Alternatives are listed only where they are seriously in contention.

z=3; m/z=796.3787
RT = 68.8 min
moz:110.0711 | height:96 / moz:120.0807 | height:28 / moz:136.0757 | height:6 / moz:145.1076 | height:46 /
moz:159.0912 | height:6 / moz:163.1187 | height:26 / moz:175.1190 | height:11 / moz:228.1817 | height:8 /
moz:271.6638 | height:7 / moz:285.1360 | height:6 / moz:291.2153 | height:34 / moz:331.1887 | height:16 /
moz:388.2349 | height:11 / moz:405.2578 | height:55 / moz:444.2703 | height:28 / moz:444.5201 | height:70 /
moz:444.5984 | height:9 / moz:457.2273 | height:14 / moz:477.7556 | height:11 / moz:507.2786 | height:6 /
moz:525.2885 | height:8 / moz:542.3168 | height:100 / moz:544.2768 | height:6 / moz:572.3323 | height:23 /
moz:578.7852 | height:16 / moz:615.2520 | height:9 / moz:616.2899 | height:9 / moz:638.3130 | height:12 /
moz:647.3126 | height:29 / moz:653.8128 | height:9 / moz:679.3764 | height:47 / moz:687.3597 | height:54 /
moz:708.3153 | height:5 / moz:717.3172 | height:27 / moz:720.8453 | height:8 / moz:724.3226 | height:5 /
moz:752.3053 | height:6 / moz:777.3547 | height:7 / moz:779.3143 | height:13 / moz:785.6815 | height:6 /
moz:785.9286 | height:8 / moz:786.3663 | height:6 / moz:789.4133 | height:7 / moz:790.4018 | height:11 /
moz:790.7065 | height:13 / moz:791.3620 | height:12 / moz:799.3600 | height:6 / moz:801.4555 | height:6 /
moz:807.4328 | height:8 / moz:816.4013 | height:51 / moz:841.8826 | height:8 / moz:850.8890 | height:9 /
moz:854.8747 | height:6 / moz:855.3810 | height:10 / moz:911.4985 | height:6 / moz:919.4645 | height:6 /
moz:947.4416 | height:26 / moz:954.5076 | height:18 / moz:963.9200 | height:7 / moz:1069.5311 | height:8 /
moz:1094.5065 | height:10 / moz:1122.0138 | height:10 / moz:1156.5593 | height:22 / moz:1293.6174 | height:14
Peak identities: y1 291.2153 | y2 405.2578 | y3 542.3168 | y3++ 271.6638 | y4 679.3764 | y5 807.4328 | y6 954.5076 | y6++ 477.7556 | y7 1069.5311 | y8 1156.5593 | y8++ 578.7852 | y9 1293.6174 | y9++ 647.3126 | y10++ 720.8453 | y11++ 786.3663 | y12++ 850.8890 | b1 331.1887 | b2 444.2703 | b3 572.3323 | b4 687.3597 | b5 816.4013 | b6 947.4416 | b7 1094.5065 | b8++ 616.2899 | b10++ 717.3172 | b12++ 854.8747 | y2-NH3 388.2349 | y3-NH3 525.2885 | y5-NH3 790.4018 | y9-H2O++ 638.3130 | y11-H2O++ 777.3547 | y12-H2O++ 841.8826 | y14-NH3++ 963.9200 | b10-H2O++ 708.3153 | p-NH3+++ 790.7065 | internal-FH 285.1360 | imm. H 110.0711 | imm. F 120.0807 | imm. W 159.0912 | cleaved tag 145.1076 | b12++ isotope 855.3810
Best candidate: [+144.1021]-WLQDEMFHSDFQHHNK[+144.1021]
Est. probability: 99%
Modified residues: an iTRAQ 4-plex tag on the N-terminus and an iTRAQ 4-plex tag on K16
Molecular formula: C102[13C]6H151N29[15N]2O29S
Theoretical neutral mass: 2386.1157 Da
Cleavages seen: 15 of 15
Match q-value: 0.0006
Source protein: Cytoskeleton-associated protein 5 (CKAP5, Q14008)
Protein positions: 1207-1222
Observed mass: 2386.114 Da

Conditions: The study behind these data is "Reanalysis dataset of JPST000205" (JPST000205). Sample source (organism): Homo sapiens. Recorded for this sample: strain: HCT116; material: cells; health: colorectal cancer; itraq mix: metastatic clone (116, 117) vs non-metastatic parent clone (114, 115). Proteins were proteolysed with trypsin. The experiment used LTQ Orbitrap Velos as its mass spectrometer.